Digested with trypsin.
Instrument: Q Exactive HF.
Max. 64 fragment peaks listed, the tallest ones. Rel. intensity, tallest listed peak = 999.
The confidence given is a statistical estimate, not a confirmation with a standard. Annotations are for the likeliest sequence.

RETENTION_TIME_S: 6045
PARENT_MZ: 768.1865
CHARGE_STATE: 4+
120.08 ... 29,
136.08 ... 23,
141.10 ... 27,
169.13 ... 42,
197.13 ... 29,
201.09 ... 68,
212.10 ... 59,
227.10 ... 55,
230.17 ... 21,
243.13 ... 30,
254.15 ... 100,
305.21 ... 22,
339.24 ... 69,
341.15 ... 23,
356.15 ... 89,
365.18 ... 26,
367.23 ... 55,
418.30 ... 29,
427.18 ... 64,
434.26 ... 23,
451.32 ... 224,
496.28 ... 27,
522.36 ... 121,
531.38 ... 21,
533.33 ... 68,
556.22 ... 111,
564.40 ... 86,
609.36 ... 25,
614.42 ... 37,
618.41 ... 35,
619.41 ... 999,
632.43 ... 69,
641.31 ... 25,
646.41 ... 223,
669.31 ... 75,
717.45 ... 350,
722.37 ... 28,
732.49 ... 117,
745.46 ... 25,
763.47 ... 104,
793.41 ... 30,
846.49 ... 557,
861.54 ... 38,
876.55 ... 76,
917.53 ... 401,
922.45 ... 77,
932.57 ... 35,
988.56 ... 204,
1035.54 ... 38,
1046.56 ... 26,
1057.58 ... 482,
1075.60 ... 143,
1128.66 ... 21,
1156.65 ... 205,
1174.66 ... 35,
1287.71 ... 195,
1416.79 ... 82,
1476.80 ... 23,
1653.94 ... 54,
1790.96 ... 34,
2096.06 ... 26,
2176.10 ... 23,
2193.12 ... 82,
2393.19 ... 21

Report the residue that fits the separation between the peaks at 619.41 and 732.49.
Between the peaks lies a gap of 113.08, matching leucine or isoleucine (L/I), for which the residue mass is 113.08.

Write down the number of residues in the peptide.
It has 24 residues.

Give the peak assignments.
- internal PV-CO, 169.13
- internal PV, 197.13
- internal AE, 201.09
- internal EP, 227.10
- internal LE, 243.13
- internal PVG, 254.15
- cleaved tag, 305.21
- internal PEE, 356.15
- internal PVGL, 367.23
- internal PEEA, 427.18
- b_1, 434.26
- y_1, 451.32
- y_2, 522.36
- b_2, 533.33
- internal PEEAE, 556.22
- y_3, 619.41
- b_3, 646.41
- internal PEEAEL, 669.31
- b_4, 717.45
- y_4, 732.49
- b_5, 846.49
- y_5, 861.54
- b_6, 917.53
- y_6, 932.57
- b_7, 988.56
- b_8-H2O, 1057.58
- b_8, 1075.60
- b_9-H2O, 1156.65
- b_9, 1174.66
- y_9, 1287.71
- b_11, 1416.79
- y_13, 1653.94

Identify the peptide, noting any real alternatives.
1. (tmtpro)-EVLAEAASVLEPVGLPEEAELPAK(tmtpro) (confident, 99%)

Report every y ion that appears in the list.
y1, y2, y3, y4, y5, y6, y9 and y13.

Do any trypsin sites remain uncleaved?
None present.

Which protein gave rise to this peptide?
Outer kinetochore KNL1 complex subunit ZWINT (Zwint, Q8VIL3), residues 35 to 58.

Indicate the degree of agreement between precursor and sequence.
+0.9 ppm, based on a calculated m/z of 768.1858.